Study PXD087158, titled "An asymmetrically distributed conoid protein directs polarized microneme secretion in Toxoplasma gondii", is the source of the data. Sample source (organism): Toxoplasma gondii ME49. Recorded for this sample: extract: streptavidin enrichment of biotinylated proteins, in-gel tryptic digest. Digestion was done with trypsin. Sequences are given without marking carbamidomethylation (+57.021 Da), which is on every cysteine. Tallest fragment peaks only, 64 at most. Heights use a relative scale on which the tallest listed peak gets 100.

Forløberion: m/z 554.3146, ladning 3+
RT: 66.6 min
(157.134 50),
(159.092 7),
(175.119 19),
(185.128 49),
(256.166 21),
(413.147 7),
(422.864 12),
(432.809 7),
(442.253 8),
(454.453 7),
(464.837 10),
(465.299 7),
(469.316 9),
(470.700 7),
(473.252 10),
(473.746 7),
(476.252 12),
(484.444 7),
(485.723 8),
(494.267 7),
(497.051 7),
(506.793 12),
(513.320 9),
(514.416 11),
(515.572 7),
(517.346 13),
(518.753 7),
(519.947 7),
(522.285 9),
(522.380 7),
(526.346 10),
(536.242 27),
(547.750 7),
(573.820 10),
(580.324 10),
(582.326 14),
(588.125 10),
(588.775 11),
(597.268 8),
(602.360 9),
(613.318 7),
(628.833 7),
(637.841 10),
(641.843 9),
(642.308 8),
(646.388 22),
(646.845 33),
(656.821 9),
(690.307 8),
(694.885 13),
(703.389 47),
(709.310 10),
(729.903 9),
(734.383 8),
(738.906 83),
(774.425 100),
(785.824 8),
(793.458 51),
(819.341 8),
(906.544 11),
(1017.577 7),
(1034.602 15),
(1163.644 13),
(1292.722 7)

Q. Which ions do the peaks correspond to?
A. 175.119 is y1, 517.346 is y4, 646.388 is y5, 793.458 is y6, 906.544 is y7, 1034.602 is y8, 1163.644 is y9, 582.326 is y9(2+), 646.845 is y10(2+), 703.389 is y11(2+), 738.906 is y12(2+), 774.425 is y13(2+), 185.128 is b2, 256.166 is b3, 1017.577 is y8-NH3, 637.841 is y10-H2O(2+), 729.903 is y12-H2O(2+), 157.134 is a2

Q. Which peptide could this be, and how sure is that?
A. IAALEEQLFELTKR, probability 99%